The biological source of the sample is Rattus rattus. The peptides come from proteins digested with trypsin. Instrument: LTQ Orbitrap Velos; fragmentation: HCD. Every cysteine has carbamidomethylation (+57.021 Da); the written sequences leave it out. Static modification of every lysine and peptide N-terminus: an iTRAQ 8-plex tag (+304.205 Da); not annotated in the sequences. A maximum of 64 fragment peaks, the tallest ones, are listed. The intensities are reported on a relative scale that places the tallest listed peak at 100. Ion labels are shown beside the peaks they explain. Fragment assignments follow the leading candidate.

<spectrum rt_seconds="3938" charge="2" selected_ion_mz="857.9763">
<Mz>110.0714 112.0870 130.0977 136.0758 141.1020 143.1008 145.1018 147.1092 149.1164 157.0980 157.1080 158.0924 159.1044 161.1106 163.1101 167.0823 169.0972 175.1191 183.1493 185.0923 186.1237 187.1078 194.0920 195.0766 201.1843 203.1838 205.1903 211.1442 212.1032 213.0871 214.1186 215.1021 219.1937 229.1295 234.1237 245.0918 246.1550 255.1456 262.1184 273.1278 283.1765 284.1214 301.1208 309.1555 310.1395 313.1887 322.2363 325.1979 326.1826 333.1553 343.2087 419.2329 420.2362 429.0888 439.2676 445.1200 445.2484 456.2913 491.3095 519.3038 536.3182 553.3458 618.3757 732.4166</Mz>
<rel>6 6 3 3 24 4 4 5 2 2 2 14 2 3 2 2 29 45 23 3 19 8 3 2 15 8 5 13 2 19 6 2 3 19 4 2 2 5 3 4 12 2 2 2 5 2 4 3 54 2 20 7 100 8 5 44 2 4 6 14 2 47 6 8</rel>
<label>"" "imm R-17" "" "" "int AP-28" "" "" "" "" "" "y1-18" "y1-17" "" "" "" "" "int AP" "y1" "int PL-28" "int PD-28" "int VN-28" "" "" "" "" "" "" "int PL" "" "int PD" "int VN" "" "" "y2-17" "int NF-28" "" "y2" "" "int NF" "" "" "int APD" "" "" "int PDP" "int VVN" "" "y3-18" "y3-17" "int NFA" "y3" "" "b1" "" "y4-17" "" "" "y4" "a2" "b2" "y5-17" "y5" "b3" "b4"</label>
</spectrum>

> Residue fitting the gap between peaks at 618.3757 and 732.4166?
It works out to 114.0409, which fits asparagine (N) (residue mass 114.0429).

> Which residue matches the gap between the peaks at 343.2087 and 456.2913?
The gap is 113.0826, which matches leucine or isoleucine (L/I), residue mass 113.0841.

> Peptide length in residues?
13 residues long.

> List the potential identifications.
DVVNFAPDPLPAR 99%

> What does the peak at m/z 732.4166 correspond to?
The signal at m/z 732.4166 corresponds to b4, namely the first 4 residues (DVVN), charge 1+.

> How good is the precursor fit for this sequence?
Calculated m/z: 857.9751; error: +1.4 ppm.

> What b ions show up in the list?
b1, b2, b3 and b4.

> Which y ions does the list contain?
y1, y2, y3, y4 and y5.